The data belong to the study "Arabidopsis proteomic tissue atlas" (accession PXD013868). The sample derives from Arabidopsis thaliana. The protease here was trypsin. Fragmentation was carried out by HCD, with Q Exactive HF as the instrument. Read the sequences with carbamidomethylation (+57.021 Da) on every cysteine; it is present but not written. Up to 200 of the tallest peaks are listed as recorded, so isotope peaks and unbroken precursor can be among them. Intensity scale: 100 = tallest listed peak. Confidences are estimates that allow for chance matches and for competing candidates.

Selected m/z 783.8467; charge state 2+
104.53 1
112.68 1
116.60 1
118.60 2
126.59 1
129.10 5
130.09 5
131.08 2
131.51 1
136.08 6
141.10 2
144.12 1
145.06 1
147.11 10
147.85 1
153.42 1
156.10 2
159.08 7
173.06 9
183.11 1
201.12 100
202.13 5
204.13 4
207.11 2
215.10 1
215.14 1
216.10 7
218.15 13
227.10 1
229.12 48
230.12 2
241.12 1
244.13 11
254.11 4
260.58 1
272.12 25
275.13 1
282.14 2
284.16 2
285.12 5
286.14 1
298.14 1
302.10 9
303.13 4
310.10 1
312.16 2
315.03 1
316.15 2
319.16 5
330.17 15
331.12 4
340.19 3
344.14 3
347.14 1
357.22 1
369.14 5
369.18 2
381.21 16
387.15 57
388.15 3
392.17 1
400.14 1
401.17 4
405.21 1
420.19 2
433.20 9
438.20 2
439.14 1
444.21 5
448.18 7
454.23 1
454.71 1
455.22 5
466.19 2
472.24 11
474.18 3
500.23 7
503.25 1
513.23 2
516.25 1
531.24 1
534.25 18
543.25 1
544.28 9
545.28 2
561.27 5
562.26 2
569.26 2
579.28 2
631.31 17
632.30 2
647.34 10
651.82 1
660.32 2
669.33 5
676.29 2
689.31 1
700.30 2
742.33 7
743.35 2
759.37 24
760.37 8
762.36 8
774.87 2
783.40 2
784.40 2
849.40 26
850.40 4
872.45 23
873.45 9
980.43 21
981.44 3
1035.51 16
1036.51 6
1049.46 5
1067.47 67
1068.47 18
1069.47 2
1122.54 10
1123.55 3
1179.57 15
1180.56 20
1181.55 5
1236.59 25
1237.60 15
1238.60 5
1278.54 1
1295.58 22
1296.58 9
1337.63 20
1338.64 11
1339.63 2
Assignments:
  147.11 y1
  204.13 y2
  319.16 y3
  433.20 y4
  534.25 y5
  647.34 y6
  762.36 y7
  849.40 y8
  980.43 y9
  1067.47 y10
  1180.56 y11
  1295.58 y12
  173.06 b2
  272.12 b3
  387.15 b4
  500.23 b5
  129.10 y1-18
  130.09 y1-17
  516.25 y5-18
  1049.46 y10-18
  1278.54 y12-17
  689.31 y13-17^2
  254.11 b3-18
  369.14 b4-18
  569.26 b6-18
  700.30 b7-18
  145.06 a2
  244.13 a3
  472.24 a5
  183.11 int(IS-18)
  201.12 int(IS)
  215.10 int(VD)
  215.14 int(IT)
  216.10 int(TN)
  316.15 int(DIS)
  331.12 int(TND)
  202.13 int(IS) M+1
  388.15 b4 M+1
  850.40 y8 M+1
  981.44 y9 M+1
  1068.47 y10 M+1
  1069.47 y10 M+2
  1296.58 y12 M+1
Suggested sequence: DGVDISMSDITNDGK (confidence 0.90)
Mods: none; Formula: C62H103N17O28S; Monoisotopic mass: 1565.6879 Da; Mass error: -5.8 ppm; Share of listed intensity explained: 53%; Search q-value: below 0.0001; Stretches of unproven order: D1-G2
Further peaks fit a co-eluting peptide: DITGGSYIQSYYAK (2+, m/z 783.38): y2 218.15, b2 229.12, b3 330.17, y3 381.21, b5 444.21, b6 531.24, y4 544.28, y5 631.31, y6 759.37, y7 872.45, y8 1035.51, y10 1179.57, y11 1236.59, y12 1337.63